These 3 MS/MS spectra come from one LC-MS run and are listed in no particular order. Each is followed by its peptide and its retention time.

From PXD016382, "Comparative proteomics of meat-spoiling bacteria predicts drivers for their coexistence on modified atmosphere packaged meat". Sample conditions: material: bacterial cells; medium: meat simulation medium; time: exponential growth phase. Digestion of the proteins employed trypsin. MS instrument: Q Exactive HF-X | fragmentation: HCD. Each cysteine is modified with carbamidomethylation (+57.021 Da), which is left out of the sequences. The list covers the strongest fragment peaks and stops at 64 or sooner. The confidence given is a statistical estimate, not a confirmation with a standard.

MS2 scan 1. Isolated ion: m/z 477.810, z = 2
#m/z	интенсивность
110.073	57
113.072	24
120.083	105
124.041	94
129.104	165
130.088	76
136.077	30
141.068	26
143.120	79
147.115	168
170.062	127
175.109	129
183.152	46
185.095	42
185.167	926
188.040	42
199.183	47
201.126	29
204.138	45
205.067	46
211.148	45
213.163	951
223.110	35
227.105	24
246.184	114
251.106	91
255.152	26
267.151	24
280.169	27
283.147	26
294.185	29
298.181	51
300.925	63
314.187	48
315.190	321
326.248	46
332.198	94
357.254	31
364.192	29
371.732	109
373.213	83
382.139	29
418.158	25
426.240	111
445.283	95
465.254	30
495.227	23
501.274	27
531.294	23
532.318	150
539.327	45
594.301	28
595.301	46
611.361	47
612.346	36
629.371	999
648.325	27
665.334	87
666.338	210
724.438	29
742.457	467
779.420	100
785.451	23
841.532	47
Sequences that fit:
- LVLPSLQGK - 99%
Explained peaks: 129.104 (y1-H2O) | 130.088 (y1-NH3) | 147.115 (y1) | 183.152 (internal LP-CO) | 185.095 (internal PS) | 185.167 (a2) | 201.126 (internal SL) | 204.138 (y2) | 211.148 (internal LP) | 213.163 (b2) | 280.169 (internal LPS-H2O) | 298.181 (internal LPS) | 314.187 (y3-H2O) | 315.190 (y6++) | 326.248 (b3) | 332.198 (y3) | 371.732 (y7++) | 426.240 (internal PSLQ) | 445.283 (y4) | 532.318 (y5) | 611.361 (y6-H2O) | 612.346 (y6-NH3) | 629.371 (y6) | 742.457 (y7) | 841.532 (y8)
tR = 48.1 min

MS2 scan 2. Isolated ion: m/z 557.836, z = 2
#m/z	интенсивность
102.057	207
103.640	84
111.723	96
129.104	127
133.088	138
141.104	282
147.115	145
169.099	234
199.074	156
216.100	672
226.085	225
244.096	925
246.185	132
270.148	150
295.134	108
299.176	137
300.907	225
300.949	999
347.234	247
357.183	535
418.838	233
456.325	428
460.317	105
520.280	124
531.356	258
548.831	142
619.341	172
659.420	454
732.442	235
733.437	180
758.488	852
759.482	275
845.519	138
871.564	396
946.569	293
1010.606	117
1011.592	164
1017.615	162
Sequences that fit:
- NEIVQALTVK - 99%
Explained peaks: 102.057 (Imm-E) | 129.104 (y1-H2O) | 147.115 (y1) | 216.100 (a2) | 226.085 (b2-H2O) | 244.096 (b2) | 246.185 (y2) | 299.176 (internal VQA) | 347.234 (y3) | 357.183 (b3) | 460.317 (y4) | 531.356 (y5) | 548.831 (p-H2O++) | 659.420 (y6) | 758.488 (y7)
tR = 67.8 min

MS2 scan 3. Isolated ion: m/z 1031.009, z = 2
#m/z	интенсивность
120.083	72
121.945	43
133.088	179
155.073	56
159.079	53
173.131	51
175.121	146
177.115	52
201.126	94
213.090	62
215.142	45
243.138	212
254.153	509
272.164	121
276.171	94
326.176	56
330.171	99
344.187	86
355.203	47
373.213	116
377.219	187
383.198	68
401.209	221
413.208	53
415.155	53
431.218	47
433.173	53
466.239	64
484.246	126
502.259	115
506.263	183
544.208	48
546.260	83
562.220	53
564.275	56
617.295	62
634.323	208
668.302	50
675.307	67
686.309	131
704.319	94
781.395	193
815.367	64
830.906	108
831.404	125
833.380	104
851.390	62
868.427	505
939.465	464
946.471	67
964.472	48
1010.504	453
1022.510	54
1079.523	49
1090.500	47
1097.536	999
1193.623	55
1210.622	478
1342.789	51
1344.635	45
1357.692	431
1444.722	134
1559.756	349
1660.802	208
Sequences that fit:
- ASLETN(deam)SFLSAASFQETTR - 99%
Explained peaks: 120.083 (Imm-F) | 159.079 (b2) | 173.131 (internal SL-CO) | 175.121 (y1) | 201.126 (internal SL) | 215.142 (internal LE-CO) | 243.138 (internal LE) | 254.153 (b3-H2O) | 272.164 (b3) | 276.171 (y2) | 326.176 (internal LET-H2O) | 330.171 (internal SLE) | 344.187 (internal LET) | 373.213 (a4) | 377.219 (y3) | 383.198 (b4-H2O) | 401.209 (b4) | 431.218 (internal SLET) | 484.246 (b5-H2O) | 502.259 (b5) | 506.263 (y4) | 617.295 (y5-NH3) | 634.323 (y5) | 686.309 (b7-H2O) | 704.319 (b7) | 781.395 (y6) | 830.906 (y15++) | 831.404 (y15++ isotope) | 833.380 (b8-H2O) | 851.390 (b8) | 868.427 (y7) | 939.465 (y8) | 946.471 (b9-H2O) | 964.472 (b9) | 1010.504 (y9) | 1079.523 (y10-H2O) | 1097.536 (y10) | 1210.622 (y11) | 1357.692 (y12) | 1444.722 (y13) | 1559.756 (y14) | 1660.802 (y15)
tR = 53.8 min